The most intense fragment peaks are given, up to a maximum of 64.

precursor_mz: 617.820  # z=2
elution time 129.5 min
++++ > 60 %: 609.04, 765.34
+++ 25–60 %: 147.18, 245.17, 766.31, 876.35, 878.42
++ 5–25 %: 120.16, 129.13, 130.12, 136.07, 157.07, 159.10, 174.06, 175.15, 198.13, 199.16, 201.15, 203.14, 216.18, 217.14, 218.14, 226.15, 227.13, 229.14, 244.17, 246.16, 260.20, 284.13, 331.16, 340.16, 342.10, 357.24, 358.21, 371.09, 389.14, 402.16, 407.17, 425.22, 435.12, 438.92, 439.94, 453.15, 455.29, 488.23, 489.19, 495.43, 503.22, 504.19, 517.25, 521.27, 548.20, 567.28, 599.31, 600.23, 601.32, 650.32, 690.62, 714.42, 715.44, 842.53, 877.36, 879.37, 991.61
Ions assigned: 147.18 -> y1 +K | 331.16 -> y3 +IA | 521.27 -> y4 +W[Trp->Kynurenin] | 650.32 -> y5 +E | 765.34 -> y6 +D | 878.42 -> y7 +I | 991.61 -> y8 +L | 244.17 -> b2 +QD | 357.24 -> b3 +L | 714.42 -> b6 +IDE | 129.13 -> y1-H2O | 201.15 -> y2-NH3 | 503.22 -> y4-H2O | 504.19 -> y4-NH3 | 226.15 -> b2-H2O | 227.13 -> b2-NH3 | 340.16 -> b3-NH3 | 453.15 -> b4-NH3 | 567.28 -> b5-H2O | 216.18 -> a2 | 609.04 -> parent-H2O++ | 715.44 -> b6 iso1 | 766.31 -> y6 iso1 | 879.37 -> y7 iso1
Peptide call: QDLIDEW[Trp->Kynurenin]IAK - 0.90
Monoisotopic mass: 1233.6241 Da
Cleavages seen: 7 of 9
Protein: Histone acetyltransferase KAT7 (Kat7, Q5SVQ0)
Species: Mus musculus
Observed mass: 1233.625 Da
Order not shown by the fragments: Q1-D2, I8-A9

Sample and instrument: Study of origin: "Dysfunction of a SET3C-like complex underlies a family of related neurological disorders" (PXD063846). The sample was prepared from Mus musculus. The proteins underwent trypsin digestion. Fragmentation | HCD. Fragments were measured at unit resolution, so match them within 0.5 m/z.